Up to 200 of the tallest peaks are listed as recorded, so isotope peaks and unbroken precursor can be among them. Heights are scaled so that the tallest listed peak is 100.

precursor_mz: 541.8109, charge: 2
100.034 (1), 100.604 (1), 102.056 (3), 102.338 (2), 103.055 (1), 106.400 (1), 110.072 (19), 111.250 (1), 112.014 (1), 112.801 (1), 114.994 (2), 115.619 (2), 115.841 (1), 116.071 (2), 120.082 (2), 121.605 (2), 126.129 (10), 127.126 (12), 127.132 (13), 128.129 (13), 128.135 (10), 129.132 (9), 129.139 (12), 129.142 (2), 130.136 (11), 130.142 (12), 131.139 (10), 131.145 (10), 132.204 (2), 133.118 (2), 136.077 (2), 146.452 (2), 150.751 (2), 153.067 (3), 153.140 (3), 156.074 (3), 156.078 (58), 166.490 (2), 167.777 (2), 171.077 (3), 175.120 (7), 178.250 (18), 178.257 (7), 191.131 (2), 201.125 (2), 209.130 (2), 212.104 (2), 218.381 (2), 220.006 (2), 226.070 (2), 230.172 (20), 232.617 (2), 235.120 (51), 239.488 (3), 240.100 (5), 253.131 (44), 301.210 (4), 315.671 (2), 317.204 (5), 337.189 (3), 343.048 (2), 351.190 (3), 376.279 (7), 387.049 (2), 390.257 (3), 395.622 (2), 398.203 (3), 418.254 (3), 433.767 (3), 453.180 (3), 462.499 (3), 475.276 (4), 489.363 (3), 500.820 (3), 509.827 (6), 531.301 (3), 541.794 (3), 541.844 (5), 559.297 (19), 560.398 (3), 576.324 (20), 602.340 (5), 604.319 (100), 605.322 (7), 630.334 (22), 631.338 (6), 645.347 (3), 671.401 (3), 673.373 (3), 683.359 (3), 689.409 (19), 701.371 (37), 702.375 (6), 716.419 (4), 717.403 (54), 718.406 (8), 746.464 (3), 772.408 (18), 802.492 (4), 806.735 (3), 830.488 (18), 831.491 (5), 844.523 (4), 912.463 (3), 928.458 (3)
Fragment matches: {"156.08": "y1 +H", "253.13": "y2 +P", "317.20": "b1 +(tmt)-S", "418.25": "b2 +T", "475.28": "b3 +G", "604.32": "b4 +E", "717.40": "b5 +I", "830.49": "b6 +L", "235.12": "y2-H2O", "390.26": "a2", "576.32": "a4", "689.41": "a5", "802.49": "a6", "102.06": "imm(E)", "110.07": "imm(H)", "230.17": "whole tag", "126.13": "tag reporter", "127.13": "tag reporter", "127.13": "tag reporter", "128.13": "tag reporter", "128.14": "tag reporter", "129.13": "tag reporter", "129.14": "tag reporter", "129.14": "tag reporter", "130.14": "tag reporter", "130.14": "tag reporter", "131.14": "tag reporter", "131.15": "tag reporter", "605.32": "b4 13C", "718.41": "b5 13C", "831.49": "b6 13C"}
Possible sequences: {"(tmt)-STGEILPH": "very strong"}
Mods: a TMT 6/10/11-plex tag on the N-terminus | Calculated mass: 1081.5971 Da | Precursor error: +9.4 ppm | Explained intensity: 65% | Backbone bonds with an ion: 7 of 7 | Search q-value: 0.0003 | Protein: Glyceraldehyde-3-phosphate dehydrogenase (Dhaf_2781, B8FX86) | Protein positions: 36-43 | Organism: Desulfitobacterium hafniense | Order taken from the database: none

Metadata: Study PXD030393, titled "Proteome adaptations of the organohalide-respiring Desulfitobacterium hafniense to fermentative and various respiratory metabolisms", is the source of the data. Species sampled: Desulfitobacterium hafniense DCB-2. Sample conditions: strain: DCB-2; material: cells; extract: OFF-Gel peptide fraction; fraction: 03. Enzymatic digestion was performed using trypsin. Tandem mass spectra were obtained on Orbitrap Fusion Lumos by means of HCD fragmentation.